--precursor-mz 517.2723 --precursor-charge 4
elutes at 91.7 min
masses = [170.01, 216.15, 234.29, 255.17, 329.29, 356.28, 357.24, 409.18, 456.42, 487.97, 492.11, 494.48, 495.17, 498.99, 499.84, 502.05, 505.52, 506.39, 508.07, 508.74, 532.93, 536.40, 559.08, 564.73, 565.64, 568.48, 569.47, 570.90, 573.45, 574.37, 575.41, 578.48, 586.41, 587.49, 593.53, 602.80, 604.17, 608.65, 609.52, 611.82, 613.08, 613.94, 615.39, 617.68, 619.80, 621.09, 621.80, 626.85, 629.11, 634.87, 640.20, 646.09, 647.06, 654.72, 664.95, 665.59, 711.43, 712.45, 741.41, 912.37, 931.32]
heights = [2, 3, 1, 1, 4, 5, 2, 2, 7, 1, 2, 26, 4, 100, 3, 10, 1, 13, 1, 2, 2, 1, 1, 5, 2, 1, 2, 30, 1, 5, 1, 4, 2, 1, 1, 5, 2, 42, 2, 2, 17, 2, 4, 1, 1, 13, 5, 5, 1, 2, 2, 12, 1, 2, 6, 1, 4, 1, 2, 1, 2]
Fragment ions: 574.37 is y5; 711.43 is y6 +H; 356.28 is y6(2+); 456.42 is y8(2+) +TV; 613.08 is y11(2+) +PTD; 494.48 is y14(3+) +GAK; 570.90 is y16(3+) +ND; 608.65 is y17(3+) +L; 586.41 is b4; 578.48 is b10(2+); 575.41 is y5+i; 712.45 is y6+i
Best hit: [Carbamidomethyl]-WLNDGAKPTDTVHNILSK (85%) or something unlisted (15%)
Formula: C91H144N26O29
Theoretical neutral mass: 2065.0593 Da
Bond coverage: 7 of 17
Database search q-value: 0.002
Protein's organism: Staphylococcus aureus

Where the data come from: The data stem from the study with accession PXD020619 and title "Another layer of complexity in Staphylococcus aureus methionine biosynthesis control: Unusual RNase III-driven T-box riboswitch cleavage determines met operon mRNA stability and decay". Sample species: Staphylococcus aureus subsp. aureus str. Newman. Protein cleavage by trypsin. The fragmentation method was CID. Low-resolution MS/MS; allow 0.5 m/z on fragment masses.